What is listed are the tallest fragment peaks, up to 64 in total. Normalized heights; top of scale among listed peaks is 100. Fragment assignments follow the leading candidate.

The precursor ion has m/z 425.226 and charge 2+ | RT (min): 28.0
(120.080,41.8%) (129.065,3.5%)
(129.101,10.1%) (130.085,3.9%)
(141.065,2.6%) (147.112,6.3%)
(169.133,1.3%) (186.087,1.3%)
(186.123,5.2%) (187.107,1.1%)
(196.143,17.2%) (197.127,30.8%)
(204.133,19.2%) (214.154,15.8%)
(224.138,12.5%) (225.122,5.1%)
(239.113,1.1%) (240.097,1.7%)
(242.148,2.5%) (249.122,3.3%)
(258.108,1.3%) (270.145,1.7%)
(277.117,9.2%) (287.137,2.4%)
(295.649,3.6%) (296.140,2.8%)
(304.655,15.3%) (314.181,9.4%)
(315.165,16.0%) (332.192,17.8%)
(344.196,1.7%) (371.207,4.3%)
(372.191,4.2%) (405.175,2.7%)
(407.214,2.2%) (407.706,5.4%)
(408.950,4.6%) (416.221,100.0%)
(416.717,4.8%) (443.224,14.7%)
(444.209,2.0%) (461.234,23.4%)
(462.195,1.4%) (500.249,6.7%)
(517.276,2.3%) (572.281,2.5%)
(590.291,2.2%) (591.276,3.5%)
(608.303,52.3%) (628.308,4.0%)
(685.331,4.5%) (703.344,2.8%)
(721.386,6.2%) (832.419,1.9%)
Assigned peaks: 416.221: parent-H2O++, 608.303: y5+, 120.080: immonium F, 461.234: y4+, 204.133: y2+, 332.192: y3+, 315.165: y3-NH3+, 214.154: a2+, 304.655: y5++, 443.224: y4-H2O+, 224.138: b2-H2O+, 129.101: y1-H2O+, 314.181: y3-H2O+, 277.117: internal FE, 500.249: b4-H2O+, 147.112: y1+, 721.386: y6+, 186.123: y2-H2O+, 225.122: b2-NH3+, 416.717: parent-NH3++, 685.331: b6-H2O+, 371.207: b3-H2O+, 372.191: b3-NH3+, 628.308: b5-H2O+, 130.085: y1-NH3+, 295.649: y5-H2O++, 591.276: y5-NH3+, 249.122: internal FE-CO, 296.140: y5-NH3++, 703.344: b6+, 405.175: internal FEQ, 242.148: b2+, 590.291: y5-H2O+, 444.209: y4-NH3+, 240.097: internal EQ-H2O, 462.195: internal FEQG, 186.087: internal QG, 258.108: internal EQ, 187.107: y2-NH3+
Proposed peptides:
1. QLFEQGK (firm, 99%)
Modified residues: none | Chemical formula: C38H60N10O12 | Calculated monoisotopic mass: 848.4392 Da | Explained intensity: 85% | Bond coverage: 6 of 6 | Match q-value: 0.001

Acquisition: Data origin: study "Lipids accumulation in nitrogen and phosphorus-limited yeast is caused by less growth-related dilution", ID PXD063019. Species in the dataset: Yarrowia lipolytica and Rhodotorula toruloides. Sample conditions: strain: IFO0880; material: cells; method: label-free data-dependent acquisition, Orbitrap Fusion Lumos. Digestion: trypsin. Frag. method: HCD.